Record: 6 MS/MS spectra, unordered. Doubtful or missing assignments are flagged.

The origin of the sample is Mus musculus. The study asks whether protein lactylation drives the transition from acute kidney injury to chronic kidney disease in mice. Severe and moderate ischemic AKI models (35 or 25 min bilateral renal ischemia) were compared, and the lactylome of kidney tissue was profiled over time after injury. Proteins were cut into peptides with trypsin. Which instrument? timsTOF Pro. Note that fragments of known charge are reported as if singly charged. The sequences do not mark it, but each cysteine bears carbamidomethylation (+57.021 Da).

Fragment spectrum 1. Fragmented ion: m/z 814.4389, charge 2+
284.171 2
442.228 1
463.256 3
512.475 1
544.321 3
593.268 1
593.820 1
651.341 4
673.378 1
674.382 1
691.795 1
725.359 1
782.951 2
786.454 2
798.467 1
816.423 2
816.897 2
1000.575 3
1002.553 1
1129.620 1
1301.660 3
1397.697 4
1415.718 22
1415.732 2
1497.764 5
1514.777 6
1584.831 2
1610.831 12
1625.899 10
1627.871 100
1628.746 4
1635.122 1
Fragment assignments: 284.171: y2, 442.228: b4, 544.321: y4, 593.820: y9(2+), 651.341: y10(2+), 673.378: y5, 786.454: y6, 1000.575: y7, 1129.620: y8, 1301.660: y10, 1397.697: y11-H2O, 1415.718: y11, 1497.764: y12-NH3, 1514.777: y12, 1627.871: p
Likeliest peptide: LVNN(deam)GEK(hib)LEFLHK (0.40)

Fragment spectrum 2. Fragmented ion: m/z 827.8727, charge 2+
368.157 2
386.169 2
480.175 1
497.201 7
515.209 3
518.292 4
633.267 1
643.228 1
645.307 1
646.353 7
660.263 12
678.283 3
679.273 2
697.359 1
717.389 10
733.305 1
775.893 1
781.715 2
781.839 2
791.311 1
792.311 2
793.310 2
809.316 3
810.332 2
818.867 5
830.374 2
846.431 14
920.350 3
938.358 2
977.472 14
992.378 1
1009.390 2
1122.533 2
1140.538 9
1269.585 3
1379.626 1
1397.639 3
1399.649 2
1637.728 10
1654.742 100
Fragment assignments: 368.157: b3-H2O, 386.169: b3, 497.201: b4-H2O, 515.209: b4, 518.292: y3, 646.353: y4, 660.263: b5-H2O, 678.283: b5, 717.389: y5, 791.311: b6-H2O, 809.316: b6, 818.867: p-H2O(2+), 846.431: y6, 920.350: b7-H2O, 938.358: b7, 977.472: y7, 992.378: b8-NH3, 1009.390: b8, 1122.533: y8-H2O, 1140.538: y8, 1269.585: y9, 1379.626: y10-H2O, 1397.639: y10, 1654.742: p
Likeliest peptide: EQQEYMEAQEK(hib)R (0.90)
Explained intensity: 87%

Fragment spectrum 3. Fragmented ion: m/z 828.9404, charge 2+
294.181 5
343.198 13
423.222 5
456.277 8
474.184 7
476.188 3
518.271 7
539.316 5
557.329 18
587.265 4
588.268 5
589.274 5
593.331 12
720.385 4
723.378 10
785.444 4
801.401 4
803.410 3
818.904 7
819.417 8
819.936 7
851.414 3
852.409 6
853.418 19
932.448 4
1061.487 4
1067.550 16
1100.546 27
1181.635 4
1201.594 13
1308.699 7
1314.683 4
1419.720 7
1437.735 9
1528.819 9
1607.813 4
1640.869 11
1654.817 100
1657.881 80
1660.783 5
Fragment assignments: 343.198: b3, 456.277: b4, 539.316: b5-H2O, 557.329: b5, 819.936: p-H2O(2+), 1100.546: y9, 1201.594: y10, 1314.683: y11, 1528.819: y12
Likeliest peptide: GAK(hib)LTPEEEEILNK (0.40)

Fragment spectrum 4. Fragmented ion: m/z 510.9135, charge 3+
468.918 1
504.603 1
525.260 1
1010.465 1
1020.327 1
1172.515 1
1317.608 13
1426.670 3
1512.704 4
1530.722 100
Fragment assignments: 525.260: y7(2+), 1317.608: y9, 1530.722: p
Likeliest peptide: NVHMK(hib)QEHYMK (0.30); else NVHMKQEHYMK(hib) (0.10)
Too few site-determining ions to place the modification firmly.

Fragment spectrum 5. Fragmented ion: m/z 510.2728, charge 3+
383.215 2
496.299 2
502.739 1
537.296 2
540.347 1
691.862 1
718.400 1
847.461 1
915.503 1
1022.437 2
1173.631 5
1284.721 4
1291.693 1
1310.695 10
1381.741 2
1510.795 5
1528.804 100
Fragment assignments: 383.215: y3, 496.299: y4, 1173.631: y9, 1310.695: y10, 1381.741: y11, 1528.804: p
Likeliest peptide: FAHTQSK(hib)FLHAR (0.35)

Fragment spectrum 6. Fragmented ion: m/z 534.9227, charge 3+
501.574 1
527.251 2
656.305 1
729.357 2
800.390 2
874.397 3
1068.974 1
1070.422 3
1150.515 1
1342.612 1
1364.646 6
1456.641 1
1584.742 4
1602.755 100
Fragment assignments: 527.251: y4, 656.305: y5, 729.357: b5, 800.390: b6, 874.397: y7, 1150.515: y9, 1342.612: b10, 1364.646: y10, 1456.641: b11, 1602.755: p
Likeliest peptide: THK(hib)FEAFEHENK (0.40)